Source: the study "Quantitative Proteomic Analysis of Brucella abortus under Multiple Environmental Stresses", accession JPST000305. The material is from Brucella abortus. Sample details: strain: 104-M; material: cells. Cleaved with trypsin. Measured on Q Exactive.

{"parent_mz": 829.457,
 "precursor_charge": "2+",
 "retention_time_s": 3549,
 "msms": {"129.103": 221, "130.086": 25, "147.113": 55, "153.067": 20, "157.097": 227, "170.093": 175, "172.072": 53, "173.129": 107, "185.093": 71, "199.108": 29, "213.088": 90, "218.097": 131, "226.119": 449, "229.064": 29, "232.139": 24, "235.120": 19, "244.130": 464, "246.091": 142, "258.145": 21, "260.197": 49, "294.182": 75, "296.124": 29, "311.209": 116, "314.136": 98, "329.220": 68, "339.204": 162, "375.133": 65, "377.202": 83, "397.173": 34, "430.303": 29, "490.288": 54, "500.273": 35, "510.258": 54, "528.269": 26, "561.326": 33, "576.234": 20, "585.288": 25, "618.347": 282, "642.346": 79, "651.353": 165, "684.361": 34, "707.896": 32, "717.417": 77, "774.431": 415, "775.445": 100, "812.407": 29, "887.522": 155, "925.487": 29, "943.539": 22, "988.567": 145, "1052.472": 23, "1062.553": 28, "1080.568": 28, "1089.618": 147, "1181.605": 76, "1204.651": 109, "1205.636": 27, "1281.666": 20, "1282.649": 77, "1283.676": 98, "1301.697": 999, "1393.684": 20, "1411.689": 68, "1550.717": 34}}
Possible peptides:
* GVSLPDTTLGVGALTEK, probability 0.99
Formula: C72H124N18O26
Share of listed intensity explained: 72%
Bonds covered: 14 of 16
Protein's organism: Brucella abortus
Neutral mass: 1656.899 Da
Order taken from the database: G1-V2, T15-E16
Labelled peaks: 1301.697 [y13], 244.130 [b3], 226.119 [b3-18], 774.431 [y8], 618.347 [y6], 157.097 [b2], 129.103 [a2], 651.353 [y13^2], 339.204 [b4-18], 887.522 [y9], 1089.618 [y11], 988.567 [y10], 1204.651 [y12], 1283.676 [y13-18], 314.136 [int PDT], 213.088 [int PD], 377.202 [y3], 642.346 [y13-18^2], 717.417 [y7], 185.093 [int PD-28], 147.113 [y1], 490.288 [y4], 561.326 [y5], 707.896 [y14^2], 296.124 [int PDT-18], 528.269 [int PDTTL], 585.288 [int PDTTLG], 130.086 [y1-17], 258.145 [y2-18]